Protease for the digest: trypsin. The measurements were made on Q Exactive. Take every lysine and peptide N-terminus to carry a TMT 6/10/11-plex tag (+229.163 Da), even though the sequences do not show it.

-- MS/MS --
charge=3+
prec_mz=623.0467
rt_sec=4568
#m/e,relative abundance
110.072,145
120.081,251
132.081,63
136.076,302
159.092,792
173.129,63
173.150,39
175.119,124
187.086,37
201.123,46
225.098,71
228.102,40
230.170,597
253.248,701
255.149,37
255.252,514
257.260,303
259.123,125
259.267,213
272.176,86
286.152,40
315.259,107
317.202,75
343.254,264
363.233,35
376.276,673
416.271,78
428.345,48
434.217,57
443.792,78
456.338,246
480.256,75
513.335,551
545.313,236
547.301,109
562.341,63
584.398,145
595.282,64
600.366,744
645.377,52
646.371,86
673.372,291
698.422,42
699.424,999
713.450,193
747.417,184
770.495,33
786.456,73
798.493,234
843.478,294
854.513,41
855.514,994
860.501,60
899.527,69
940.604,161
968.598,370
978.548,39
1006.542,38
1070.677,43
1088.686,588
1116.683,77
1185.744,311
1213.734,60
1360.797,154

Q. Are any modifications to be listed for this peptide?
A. Nope.

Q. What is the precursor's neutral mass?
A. 1866.118 Da, from (m/z − 1.00728) × 3.

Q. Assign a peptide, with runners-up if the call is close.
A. LLQDVGLWISHK
Confidence in the match: almost certain

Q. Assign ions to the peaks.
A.
y1	376.276
y2	513.335
y3	600.366
y4	713.450
y5	899.527
b1	343.254
b2	456.338
b3	584.398
b4	699.424
b5	798.493
b6	855.514
b7	968.598
a1	315.259
a2	428.345
a5	770.495
a7	940.604
int. IS-CO	173.129
int. IS	201.123
int. SH	225.098
imm H	110.072
imm W	159.092
intact tag	230.170
Probably mixed in: SVEQLGYITVLMQR (3+), giving y1 175.119, b2 416.271, y3 434.217, b3 545.313, y4 547.301, y5 646.371, b4 673.372, y6 747.417, b5 786.456, b6 843.478, y7 860.501, b7 1006.542